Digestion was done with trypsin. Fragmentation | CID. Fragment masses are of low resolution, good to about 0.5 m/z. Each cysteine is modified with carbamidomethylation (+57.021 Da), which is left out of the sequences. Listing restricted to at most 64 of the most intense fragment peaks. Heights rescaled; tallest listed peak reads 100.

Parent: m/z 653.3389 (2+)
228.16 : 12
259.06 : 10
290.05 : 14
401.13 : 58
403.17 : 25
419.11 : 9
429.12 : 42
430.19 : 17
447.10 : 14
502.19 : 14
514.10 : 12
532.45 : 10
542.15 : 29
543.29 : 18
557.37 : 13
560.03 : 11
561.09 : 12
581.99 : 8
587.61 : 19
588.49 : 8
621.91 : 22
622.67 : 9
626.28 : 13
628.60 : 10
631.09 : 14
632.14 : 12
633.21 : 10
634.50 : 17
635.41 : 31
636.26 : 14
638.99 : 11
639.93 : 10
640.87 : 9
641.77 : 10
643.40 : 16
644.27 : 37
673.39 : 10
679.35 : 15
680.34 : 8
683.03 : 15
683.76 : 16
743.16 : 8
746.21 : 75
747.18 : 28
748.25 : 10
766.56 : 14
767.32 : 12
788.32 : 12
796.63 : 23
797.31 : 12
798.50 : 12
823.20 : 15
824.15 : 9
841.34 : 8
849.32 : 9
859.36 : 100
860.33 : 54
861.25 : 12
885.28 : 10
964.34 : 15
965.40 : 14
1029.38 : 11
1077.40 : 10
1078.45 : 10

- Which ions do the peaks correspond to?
  290.05 y2 +DR; 403.17 y3 +I; 502.19 y4 +V; 746.21 y6 +DE; 859.36 y7 +I; 1029.38 y9 +GI; 447.10 b4; 841.34 y7-H2O; 259.06 b2-H2O; 429.12 b4-H2O; 542.15 b5-H2O; 885.28 b8-H2O; 419.11 a4; 644.27 precursor-H2O^2+; 430.19 b4-H2O isotope; 747.18 y6 isotope; 860.33 y7 isotope

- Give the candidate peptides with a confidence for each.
  EFGIIDEVIDR [secure, 99%]